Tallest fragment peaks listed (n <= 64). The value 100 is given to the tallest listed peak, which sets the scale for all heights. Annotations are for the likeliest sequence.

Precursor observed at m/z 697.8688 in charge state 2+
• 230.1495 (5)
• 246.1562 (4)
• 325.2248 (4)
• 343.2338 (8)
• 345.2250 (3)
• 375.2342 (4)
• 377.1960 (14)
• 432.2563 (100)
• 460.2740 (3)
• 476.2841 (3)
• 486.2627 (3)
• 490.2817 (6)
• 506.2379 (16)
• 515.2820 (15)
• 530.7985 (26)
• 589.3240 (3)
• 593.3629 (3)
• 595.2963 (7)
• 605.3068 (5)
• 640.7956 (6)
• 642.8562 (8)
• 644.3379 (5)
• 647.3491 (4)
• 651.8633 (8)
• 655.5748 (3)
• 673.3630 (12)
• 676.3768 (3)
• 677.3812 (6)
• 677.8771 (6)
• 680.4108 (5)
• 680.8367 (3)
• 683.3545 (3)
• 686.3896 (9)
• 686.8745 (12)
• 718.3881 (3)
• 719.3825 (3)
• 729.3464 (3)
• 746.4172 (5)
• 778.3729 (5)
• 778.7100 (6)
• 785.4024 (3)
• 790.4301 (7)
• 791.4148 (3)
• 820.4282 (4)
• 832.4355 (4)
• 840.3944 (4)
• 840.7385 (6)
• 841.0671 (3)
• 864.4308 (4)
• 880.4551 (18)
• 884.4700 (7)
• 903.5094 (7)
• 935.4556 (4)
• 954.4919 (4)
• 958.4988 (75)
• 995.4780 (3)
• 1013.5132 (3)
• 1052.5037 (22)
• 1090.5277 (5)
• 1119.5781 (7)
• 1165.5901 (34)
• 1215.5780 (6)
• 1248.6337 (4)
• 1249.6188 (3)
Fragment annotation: 460.27: y4; 880.46: y7 +WYA; 995.48: y8 +D; 1052.50: y9 +G; 1165.59: y10 +L; 647.35: y11++ +K; 230.15: b2 +TK; 343.23: b3 +L; 515.28: b5 +GD; 864.43: b7 +WY; 935.46: b8 +A; 1119.58: b10 +AI; 1248.63: b11 +E; 676.38: y6-H2O; 325.22: b3-H2O; 683.35: b6-H2O
Peptide candidates: {"TKLGDWYAAIEK": 0.99}
Theoretical neutral mass: 1393.7242 Da
Precursor mass error: -0.8 ppm
Measured neutral mass: 1393.723 Da

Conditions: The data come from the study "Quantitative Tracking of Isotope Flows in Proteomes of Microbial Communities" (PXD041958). The study develops a proteomic stable isotope probing method that identifies and quantifies 15N incorporation into thousands of proteins from microbial community samples. It was validated with acid mine drainage biofilm standards of known 15N enrichment and then used to follow 15N flow from established into regrowing biofilms over time. These runs are repeat injections of one dynamic SIP sample at the first time point. Sample conditions: organism: acid mine drainage microbial community; material: biofilm; time: time point 0; setting: laboratory bioreactor, 40 °C, aerobic. Digestion was done with trypsin. The instrument was LTQ Orbitrap Velos, and the fragmentation method was CID.